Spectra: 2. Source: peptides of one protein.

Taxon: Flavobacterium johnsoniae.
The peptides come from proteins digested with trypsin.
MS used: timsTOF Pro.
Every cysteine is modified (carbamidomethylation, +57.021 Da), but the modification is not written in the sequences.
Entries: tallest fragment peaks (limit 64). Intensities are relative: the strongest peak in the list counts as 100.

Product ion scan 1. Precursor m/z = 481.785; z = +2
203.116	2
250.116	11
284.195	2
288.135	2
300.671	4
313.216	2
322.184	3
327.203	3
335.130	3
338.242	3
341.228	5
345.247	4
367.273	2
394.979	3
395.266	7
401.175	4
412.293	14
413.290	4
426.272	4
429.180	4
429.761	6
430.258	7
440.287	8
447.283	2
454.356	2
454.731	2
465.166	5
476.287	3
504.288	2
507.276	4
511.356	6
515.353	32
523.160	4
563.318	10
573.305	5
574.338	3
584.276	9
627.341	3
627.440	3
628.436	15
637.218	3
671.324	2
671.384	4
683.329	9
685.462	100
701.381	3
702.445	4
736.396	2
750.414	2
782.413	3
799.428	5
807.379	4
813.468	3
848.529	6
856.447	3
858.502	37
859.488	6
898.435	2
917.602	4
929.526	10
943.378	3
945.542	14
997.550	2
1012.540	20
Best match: NYGLGLVVK (prob. 99%)
Fragment assignments:
  685.462 y7
  515.353 y5
  628.436 y6
  250.116 a2
  848.529 y8
  799.428 b8-NH3
  345.247 y3
  335.130 b3
  284.195 int LGL

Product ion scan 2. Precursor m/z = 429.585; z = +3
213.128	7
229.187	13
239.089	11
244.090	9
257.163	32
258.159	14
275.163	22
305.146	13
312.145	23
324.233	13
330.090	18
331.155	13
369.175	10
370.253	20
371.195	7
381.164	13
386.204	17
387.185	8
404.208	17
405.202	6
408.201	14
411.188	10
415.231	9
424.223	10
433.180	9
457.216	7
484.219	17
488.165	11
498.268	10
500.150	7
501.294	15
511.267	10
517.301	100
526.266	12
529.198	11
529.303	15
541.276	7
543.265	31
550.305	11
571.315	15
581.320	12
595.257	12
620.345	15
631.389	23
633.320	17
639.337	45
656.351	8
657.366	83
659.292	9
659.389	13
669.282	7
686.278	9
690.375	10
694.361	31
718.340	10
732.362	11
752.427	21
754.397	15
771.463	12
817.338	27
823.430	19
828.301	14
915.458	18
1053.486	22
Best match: QKESALLLEQK (prob. 90%)
Fragment assignments:
  517.301 y4
  657.366 b6
  639.337 b6-H2O
  257.163 b2
  752.427 b7-H2O
  404.208 y3
  386.204 b3
  526.266 b5-H2O
  498.268 b9-NH3 2+
  369.175 b3-NH3
  387.185 y3-NH3
  371.195 int LEQ

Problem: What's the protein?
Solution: TonB-dependent receptor (Fjoh_0545, A5FMJ2).

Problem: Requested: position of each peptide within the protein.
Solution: QKESALLLEQK (121-131), NYGLGLVVK (877-885).

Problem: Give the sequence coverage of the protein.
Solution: 20 of the 922 residues, or 2%.